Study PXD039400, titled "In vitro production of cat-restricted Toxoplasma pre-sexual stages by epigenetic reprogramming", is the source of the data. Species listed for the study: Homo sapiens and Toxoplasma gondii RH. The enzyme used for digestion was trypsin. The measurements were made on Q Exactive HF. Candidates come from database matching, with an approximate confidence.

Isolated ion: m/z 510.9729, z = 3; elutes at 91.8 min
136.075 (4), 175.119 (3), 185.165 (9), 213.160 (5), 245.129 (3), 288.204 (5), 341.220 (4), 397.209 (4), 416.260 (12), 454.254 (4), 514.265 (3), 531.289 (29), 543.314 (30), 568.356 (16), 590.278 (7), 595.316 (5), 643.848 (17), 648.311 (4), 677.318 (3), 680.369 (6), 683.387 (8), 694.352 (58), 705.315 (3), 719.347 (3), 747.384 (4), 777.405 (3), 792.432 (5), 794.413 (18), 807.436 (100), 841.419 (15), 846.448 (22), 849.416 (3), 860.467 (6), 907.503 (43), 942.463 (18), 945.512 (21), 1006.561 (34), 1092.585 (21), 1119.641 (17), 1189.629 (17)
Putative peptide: LAQVIVLNHPGEIK
How sure: very likely, 90%
Chemical formula: C70H119N19O19; Monoisotopic mass: 1529.8930 Da; Mass error: +2.5 ppm; Matched intensity: 27%; Bonds covered: 6 of 13; Protein's organism: Toxoplasma gondii; Precursor neutral mass: 1529.897 Da
Assignments:
136.075 4 unassigned
175.119 3 unassigned
185.165 9 unassigned
213.160 5 unassigned
245.129 3 unassigned
288.204 5 unassigned
341.220 4 internal-QVI
397.209 4 internal-PGEI
416.260 12 unassigned
454.254 4 y8^2
514.265 3 unassigned
531.289 29 unassigned
543.314 30 y5
568.356 16 unassigned
590.278 7 unassigned
595.316 5 unassigned
643.848 17 unassigned
648.311 4 unassigned
677.318 3 unassigned
680.369 6 y6
683.387 8 unassigned
694.352 58 unassigned
705.315 3 unassigned
719.347 3 unassigned
747.384 4 unassigned
777.405 3 unassigned
792.432 5 unassigned
794.413 18 y7
807.436 100 unassigned
841.419 15 unassigned
846.448 22 unassigned
849.416 3 unassigned
860.467 6 unassigned
907.503 43 y8
942.463 18 unassigned
945.512 21 unassigned
1006.561 34 y9
1092.585 21 unassigned
1119.641 17 y10
1189.629 17 unassigned